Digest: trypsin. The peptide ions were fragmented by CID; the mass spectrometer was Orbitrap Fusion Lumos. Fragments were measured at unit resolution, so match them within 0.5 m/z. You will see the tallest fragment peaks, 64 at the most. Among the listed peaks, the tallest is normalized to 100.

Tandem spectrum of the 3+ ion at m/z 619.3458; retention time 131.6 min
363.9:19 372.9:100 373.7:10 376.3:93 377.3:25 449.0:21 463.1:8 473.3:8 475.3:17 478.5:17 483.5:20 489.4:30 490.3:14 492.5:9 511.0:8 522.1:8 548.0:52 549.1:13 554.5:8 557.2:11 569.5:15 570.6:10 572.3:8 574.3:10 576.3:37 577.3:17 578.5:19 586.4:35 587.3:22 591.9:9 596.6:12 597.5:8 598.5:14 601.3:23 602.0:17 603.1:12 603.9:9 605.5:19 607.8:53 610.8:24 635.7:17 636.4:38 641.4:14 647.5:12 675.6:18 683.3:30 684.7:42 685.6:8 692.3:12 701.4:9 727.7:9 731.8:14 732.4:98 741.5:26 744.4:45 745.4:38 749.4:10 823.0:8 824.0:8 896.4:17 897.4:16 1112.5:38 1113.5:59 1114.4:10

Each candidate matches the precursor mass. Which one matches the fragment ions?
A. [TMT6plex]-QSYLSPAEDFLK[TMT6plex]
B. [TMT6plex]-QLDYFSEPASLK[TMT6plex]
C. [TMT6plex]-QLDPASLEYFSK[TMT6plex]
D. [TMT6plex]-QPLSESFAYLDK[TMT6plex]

B, i.e. [TMT6plex]-QLDYFSEPASLK[TMT6plex]. Count of matched b and y ions: 3 for A, 12 for B, 7 for C and 4 for D.

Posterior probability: 99%
Peak identities: 376.3: y1 +K[TMT6plex], 489.4: y2 +L, 576.3: y3 +S, 647.5: y4 +A, 744.4: y5 +P, 372.9: y5^2+, 554.5: y8^2+ +FSE, 586.4: b3 +[TMT6plex]-QLD, 749.4: b4 +Y, 896.4: b5 +F, 492.5: b6^2+ +S, 1112.5: b7 +E, 605.5: b8^2+ +P, 684.7: b10^2+ +AS, 548.0: b7-18^2+, 377.3: y1 isotope, 577.3: y3 isotope